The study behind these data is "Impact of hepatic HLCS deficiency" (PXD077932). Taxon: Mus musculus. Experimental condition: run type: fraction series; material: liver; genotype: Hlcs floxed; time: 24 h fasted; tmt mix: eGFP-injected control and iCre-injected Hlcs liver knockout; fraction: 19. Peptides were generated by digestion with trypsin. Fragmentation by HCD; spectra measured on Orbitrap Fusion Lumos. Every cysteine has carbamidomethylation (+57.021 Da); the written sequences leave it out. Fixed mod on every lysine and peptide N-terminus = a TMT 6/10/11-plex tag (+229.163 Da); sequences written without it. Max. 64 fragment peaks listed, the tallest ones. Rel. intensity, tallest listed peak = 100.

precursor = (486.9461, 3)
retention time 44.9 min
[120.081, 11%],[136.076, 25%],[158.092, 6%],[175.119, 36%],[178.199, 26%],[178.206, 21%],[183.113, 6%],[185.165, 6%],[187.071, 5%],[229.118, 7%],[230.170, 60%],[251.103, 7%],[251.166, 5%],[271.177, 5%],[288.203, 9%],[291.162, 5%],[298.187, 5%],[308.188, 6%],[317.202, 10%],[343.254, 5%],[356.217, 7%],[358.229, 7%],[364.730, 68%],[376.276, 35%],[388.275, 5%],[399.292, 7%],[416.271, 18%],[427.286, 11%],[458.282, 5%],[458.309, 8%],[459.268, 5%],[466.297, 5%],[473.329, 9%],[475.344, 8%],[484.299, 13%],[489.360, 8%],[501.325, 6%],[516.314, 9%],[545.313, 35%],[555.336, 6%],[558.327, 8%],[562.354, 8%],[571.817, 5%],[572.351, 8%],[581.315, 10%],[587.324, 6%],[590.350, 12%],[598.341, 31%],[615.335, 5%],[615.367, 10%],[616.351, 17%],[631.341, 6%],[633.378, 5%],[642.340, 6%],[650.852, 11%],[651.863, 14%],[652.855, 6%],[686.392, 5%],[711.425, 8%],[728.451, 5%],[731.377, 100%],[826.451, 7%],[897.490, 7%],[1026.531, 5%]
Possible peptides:
#1 SVEADINGLRR - almost certain
PTMs: only the fixed ones; Calculated monoisotopic mass: 1457.8153 Da; Error: +0.8 ppm; Intensity explained: 57%; Termini: one end was not made by the enzyme; Residues whose order the peaks leave open: G8-R10
Annotation:
y1-NH3	158.092
y1	175.119
int. AD	187.071
int. VE	229.118
tag ion	230.170
y4++	251.166
y5++	308.188
b1	317.202
y6-NH3++	356.217
y6++	364.730
a2	388.275
b2	416.271
y4-NH3	484.299
y4	501.325
b3	545.313
y10++	571.817
b4-H2O	598.341
y5	615.367
b4	616.351
y6-NH3	711.425
y6	728.451
b5	731.377
b6-H2O	826.451
y8-NH3	897.490
y9-NH3	1026.531